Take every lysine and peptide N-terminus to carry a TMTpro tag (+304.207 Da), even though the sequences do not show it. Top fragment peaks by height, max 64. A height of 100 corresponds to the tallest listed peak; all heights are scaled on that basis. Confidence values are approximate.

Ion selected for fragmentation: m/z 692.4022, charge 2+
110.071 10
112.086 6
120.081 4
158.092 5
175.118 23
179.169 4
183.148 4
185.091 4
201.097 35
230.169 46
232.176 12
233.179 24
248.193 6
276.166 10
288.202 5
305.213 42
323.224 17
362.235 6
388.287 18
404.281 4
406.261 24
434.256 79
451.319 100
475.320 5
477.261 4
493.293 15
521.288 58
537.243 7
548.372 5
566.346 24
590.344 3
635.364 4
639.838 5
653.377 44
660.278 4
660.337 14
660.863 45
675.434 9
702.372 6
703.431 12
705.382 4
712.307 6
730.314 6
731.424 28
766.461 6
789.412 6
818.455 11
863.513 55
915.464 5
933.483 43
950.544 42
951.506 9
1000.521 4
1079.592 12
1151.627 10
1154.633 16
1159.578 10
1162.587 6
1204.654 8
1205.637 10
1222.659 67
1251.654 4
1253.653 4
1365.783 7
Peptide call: ESPLSDK 0.95
Chemical formula: C48[13C]14H104N10[15N]4O20; Theoretical neutral mass: 1382.7902 Da; Mass error: -0.3 ppm; Backbone bonds with an ion: 6 of 6; Precursor neutral mass: 1382.790 Da; Residues the ladder does not order: none
Interpreted peaks: internal-SP = 185.091 | tag ion = 305.213 | a1 = 406.261 | b1 = 434.256 | y1 = 451.319 | a2 = 493.293 | b2 = 521.288 | y2 = 566.346 | a3 = 590.344 | y3-H2O = 635.364 | y3 = 653.377 | a4 = 703.431 | b4 = 731.424 | y4 = 766.461 | b5 = 818.455 | y5 = 863.513 | b6-H2O = 915.464 | b6 = 933.483 | y6 = 950.544

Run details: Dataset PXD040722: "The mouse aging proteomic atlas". The sample under study is from Mus musculus. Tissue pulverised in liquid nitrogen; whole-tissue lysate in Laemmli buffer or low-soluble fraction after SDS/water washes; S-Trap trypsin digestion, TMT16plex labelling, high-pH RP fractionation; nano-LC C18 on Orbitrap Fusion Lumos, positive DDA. Experimental condition: strain: C57BL/6J; genotype: wild type; mixed in run: ages 6, 15, 24 and 30 months. Digestion: trypsin. The mass spectrometer was Orbitrap Fusion Lumos.